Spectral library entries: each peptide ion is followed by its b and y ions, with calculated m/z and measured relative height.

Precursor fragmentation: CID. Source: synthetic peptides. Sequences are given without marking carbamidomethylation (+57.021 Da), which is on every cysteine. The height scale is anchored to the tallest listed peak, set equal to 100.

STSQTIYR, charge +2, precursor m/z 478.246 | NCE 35
BEGIN PEAKS
175.119 : 30 = y1
189.087 : 32 = b2
276.119 : 2 = b3
338.182 : 50 = y2
340.690 : 2 = y5^2+
384.206 : 43 = y6^2+
404.178 : 12 = b4
434.730 : 8 = y7^2+
451.266 : 50 = y3
505.225 : 8 = b5
552.314 : 48 = y4
618.309 : 12 = b6
680.373 : 22 = y5
767.405 : 100 = y6
781.373 : 18 = b7
END PEAKS

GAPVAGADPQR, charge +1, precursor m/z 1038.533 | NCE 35
BEGIN PEAKS
396.224 : 1 = b5
400.230 : 100 = y3
639.310 : 2 = b8
643.316 : 1 = y6
714.353 : 1 = y7
864.421 : 3 = b10
910.474 : 4 = y9
END PEAKS

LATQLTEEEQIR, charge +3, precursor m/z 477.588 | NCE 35
BEGIN PEAKS
175.119 : 25 = y1
185.128 : 3 = b2
208.634 : 3 = y3^2+
273.156 : 11 = y4^2+
286.176 : 3 = b3
288.203 : 31 = y2
337.677 : 34 = y5^2+
402.198 : 28 = y6^2+
414.235 : 19 = b4
416.262 : 100 = y3
452.722 : 23 = y7^2+
509.264 : 38 = y8^2+
527.319 : 12 = b5
545.304 : 55 = y4
573.293 : 9 = y9^2+
623.817 : 9 = y10^2+
628.366 : 9 = b6
659.336 : 9 = y11^2+
674.347 : 34 = y5
757.409 : 5 = b7
803.389 : 8 = y6
END PEAKS

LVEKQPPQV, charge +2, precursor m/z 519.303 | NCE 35
BEGIN PEAKS
213.160 : 40 = b2
246.145 : 2 = y2
342.202 : 9 = b3
343.198 : 11 = y3
348.208 : 2 = b6^2+
396.734 : 3 = b7^2+
413.227 : 9 = y7^2+
440.250 : 95 = y4
460.764 : 76 = b8^2+
462.761 : 7 = y8^2+
470.297 : 20 = b4
568.309 : 8 = y5
598.356 : 80 = b5
695.409 : 7 = b6
696.404 : 21 = y6
792.461 : 6 = b7
825.446 : 100 = y7
920.520 : 2 = b8
END PEAKS

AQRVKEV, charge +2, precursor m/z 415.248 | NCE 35
BEGIN PEAKS
200.103 : 3 = b2
228.140 : 2 = b4^2+
247.129 : 4 = y2
292.187 : 6 = b5^2+
356.204 : 100 = b3
375.224 : 6 = y3
379.730 : 7 = y6^2+
455.272 : 12 = b4
474.292 : 3 = y4
583.367 : 54 = b5
630.393 : 10 = y5
712.410 : 5 = b6
END PEAKS

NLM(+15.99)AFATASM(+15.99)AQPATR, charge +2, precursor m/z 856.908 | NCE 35
BEGIN PEAKS
276.167 : 2 = y2
347.204 : 2 = y3
375.170 : 1 = b3
444.257 : 100 = y4
446.207 : 3 = b4
572.315 : 16 = y5
593.275 : 6 = b5
643.352 : 13 = y6
664.312 : 8 = b6
743.345 : 7 = y14^2+
765.360 : 6 = b7
790.388 : 7 = y7
799.887 : 3 = y15^2+
836.397 : 9 = b8
877.420 : 22 = y8
923.429 : 3 = b9
948.457 : 14 = y9
1049.504 : 14 = y10
1070.464 : 6 = b10
1120.542 : 16 = y11
1141.502 : 15 = b11
1267.610 : 6 = y12
1269.560 : 96 = b12
1338.647 : 4 = y13
1366.613 : 1 = b13
1437.650 : 3 = b14
1538.698 : 4 = b15
END PEAKS

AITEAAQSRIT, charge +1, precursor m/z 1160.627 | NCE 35
BEGIN PEAKS
389.251 : 1 = y3
476.283 : 1 = y4
486.256 : 3 = b5
557.293 : 4 = b6
675.378 : 3 = y6
685.352 : 5 = b7
746.416 : 56 = y7
772.384 : 5 = b8
875.458 : 4 = y8
928.485 : 100 = b9
976.506 : 3 = y9
1041.569 : 53 = b10
END PEAKS

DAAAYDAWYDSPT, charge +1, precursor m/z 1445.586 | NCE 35
BEGIN PEAKS
492.209 : 2 = b5
607.236 : 3 = b6
678.273 : 10 = b7
768.320 : 9 = y6
839.357 : 3 = y7
864.352 : 41 = b8
954.384 : 4 = y8
1027.416 : 39 = b9
1117.447 : 4 = y9
1142.443 : 15 = b10
1188.484 : 3 = y10
1229.475 : 100 = b11
1259.521 : 2 = y11
1326.527 : 4 = b12
END PEAKS

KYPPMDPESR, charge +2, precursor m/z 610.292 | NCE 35
BEGIN PEAKS
262.151 : 7 = y2
292.166 : 6 = b2
416.187 : 4 = y7^2+
464.713 : 100 = y8^2+
488.246 : 25 = y4
546.245 : 27 = y9^2+
603.273 : 2 = y5
732.339 : 18 = b6
734.314 : 2 = y6
831.367 : 13 = y7
928.419 : 38 = y8
958.434 : 5 = b8
1091.483 : 8 = y9
END PEAKS

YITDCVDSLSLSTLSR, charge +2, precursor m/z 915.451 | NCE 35
BEGIN PEAKS
262.151 : 3 = y2
277.155 : 3 = b2
375.235 : 8 = y3
378.202 : 3 = b3
438.761 : 2 = y8^2+
476.283 : 20 = y4
482.277 : 5 = y9^2+
493.229 : 7 = b4
539.791 : 7 = y10^2+
563.315 : 62 = y5
589.325 : 3 = y11^2+
653.260 : 13 = b5
669.340 : 12 = y12^2+
676.399 : 36 = y6
726.854 : 4 = y13^2+
752.328 : 36 = b6
763.431 : 100 = y7
777.377 : 33 = y14^2+
833.919 : 13 = y15^2+
867.355 : 44 = b7
876.515 : 29 = y8
954.387 : 10 = b8
963.547 : 43 = y9
1067.471 : 24 = b9
1078.574 : 79 = y10
1154.503 : 15 = b10
1177.642 : 27 = y11
1267.588 : 15 = b11
1337.673 : 23 = y12
1354.620 : 7 = b12
1452.700 : 15 = y13
1455.667 : 3 = b13
1553.748 : 22 = y14
1568.751 : 7 = b14
1655.783 : 4 = b15
END PEAKS

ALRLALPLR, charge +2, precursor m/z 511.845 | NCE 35
BEGIN PEAKS
175.119 : 45 = y1
185.128 : 5 = b2
227.660 : 5 = b4^2+
288.203 : 2 = y2
341.230 : 24 = b3
368.247 : 45 = b7^2+
385.256 : 33 = y3
419.785 : 14 = y7^2+
424.789 : 3 = b8^2+
454.314 : 7 = b4
476.327 : 4 = y8^2+
498.340 : 24 = y4
525.351 : 10 = b5
569.377 : 43 = y5
638.435 : 89 = b6
682.461 : 72 = y6
735.488 : 3 = b7
848.572 : 100 = b8
END PEAKS

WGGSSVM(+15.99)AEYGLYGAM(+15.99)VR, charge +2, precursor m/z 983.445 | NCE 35
BEGIN PEAKS
388.162 : 2 = b4
421.223 : 11 = y3
492.260 : 8 = y4
549.281 : 57 = y5
574.262 : 6 = b6
696.818 : 2 = y12^2+
712.345 : 68 = y6
721.297 : 4 = b7
746.352 : 2 = y13^2+
789.868 : 1 = y14^2+
792.334 : 5 = b8
825.429 : 16 = y7
833.384 : 3 = y15^2+
861.895 : 13 = y16^2+
882.450 : 96 = y8
890.406 : 5 = y17^2+
921.377 : 19 = b9
1045.514 : 100 = y9
1084.440 : 20 = b10
1141.462 : 6 = b11
1174.556 : 58 = y10
1245.593 : 60 = y11
1254.546 : 22 = b12
1392.629 : 79 = y12
1417.609 : 24 = b13
1474.631 : 4 = b14
1491.697 : 16 = y13
1545.668 : 8 = b15
1578.729 : 13 = y14
1665.761 : 1 = y15
1692.703 : 4 = b16
1791.772 : 10 = b17
END PEAKS

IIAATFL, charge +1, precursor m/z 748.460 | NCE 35
BEGIN PEAKS
227.175 : 3 = b2
279.170 : 4 = y2
298.213 : 4 = b3
369.250 : 7 = b4
380.218 : 6 = y3
451.255 : 7 = y4
470.297 : 32 = b5
522.292 : 13 = y5
617.366 : 100 = b6
635.376 : 3 = y6
END PEAKS

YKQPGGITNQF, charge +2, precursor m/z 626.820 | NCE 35
BEGIN PEAKS
292.166 : 34 = b2
294.145 : 17 = y2
408.188 : 7 = y3
420.224 : 67 = b3
480.251 : 8 = b9^2+
509.235 : 18 = y4
517.277 : 3 = b4
544.280 : 49 = b10^2+
545.288 : 4 = y10^2+
574.298 : 9 = b5
679.341 : 5 = y6
736.362 : 5 = y7
744.404 : 36 = b7
833.415 : 100 = y8
845.452 : 11 = b8
959.495 : 19 = b9
961.474 : 32 = y9
1087.553 : 3 = b10
1089.569 : 2 = y10
END PEAKS